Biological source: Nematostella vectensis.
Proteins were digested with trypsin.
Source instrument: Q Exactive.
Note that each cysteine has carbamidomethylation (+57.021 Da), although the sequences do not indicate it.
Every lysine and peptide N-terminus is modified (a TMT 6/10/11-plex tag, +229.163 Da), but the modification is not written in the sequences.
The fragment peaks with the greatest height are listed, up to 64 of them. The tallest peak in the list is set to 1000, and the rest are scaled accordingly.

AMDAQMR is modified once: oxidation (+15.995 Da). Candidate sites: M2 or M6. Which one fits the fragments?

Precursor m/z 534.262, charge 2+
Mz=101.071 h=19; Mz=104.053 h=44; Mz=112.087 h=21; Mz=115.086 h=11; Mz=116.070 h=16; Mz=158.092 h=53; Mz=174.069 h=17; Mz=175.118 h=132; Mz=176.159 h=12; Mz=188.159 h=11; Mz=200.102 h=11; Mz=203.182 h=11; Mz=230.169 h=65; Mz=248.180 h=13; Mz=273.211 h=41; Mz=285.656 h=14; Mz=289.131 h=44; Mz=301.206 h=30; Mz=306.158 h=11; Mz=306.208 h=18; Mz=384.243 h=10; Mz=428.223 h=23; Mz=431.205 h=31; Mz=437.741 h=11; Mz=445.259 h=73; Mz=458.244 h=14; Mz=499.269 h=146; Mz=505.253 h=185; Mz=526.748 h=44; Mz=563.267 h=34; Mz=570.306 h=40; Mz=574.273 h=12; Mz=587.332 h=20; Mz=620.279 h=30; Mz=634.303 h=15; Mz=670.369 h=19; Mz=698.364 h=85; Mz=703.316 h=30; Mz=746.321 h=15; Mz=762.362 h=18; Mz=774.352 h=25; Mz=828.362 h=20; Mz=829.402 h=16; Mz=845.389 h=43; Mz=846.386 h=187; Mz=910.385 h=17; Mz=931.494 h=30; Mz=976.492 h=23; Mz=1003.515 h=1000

Checked against y4 at 505.253, b3 at 563.267 and y5 at 620.279: M2 fits, no fit for M6. The site is M2, and the peptide is written AM[Oxidation]DAQMR.

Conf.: near certain
Peak annotations: 505.253 = y4 | 499.269 = b3-CH4SO | 175.118 = y1 | 698.364 = b5-CH4SO | 230.169 = intact tag | 158.092 = y1-NH3 | 104.053 = M immonium | 289.131 = y2-NH3 | 273.211 = a1 | 570.306 = b4-CH4SO | 563.267 = b3 | 703.316 = y6-CH4SO | 620.279 = y5 | 301.206 = b1 | 112.087 = R-NH3 immonium | 101.071 = Q immonium | 762.362 = b5 | 829.402 = b6-CH4SO | 634.303 = b4 | 306.158 = y2 | 384.243 = b2-CH4SO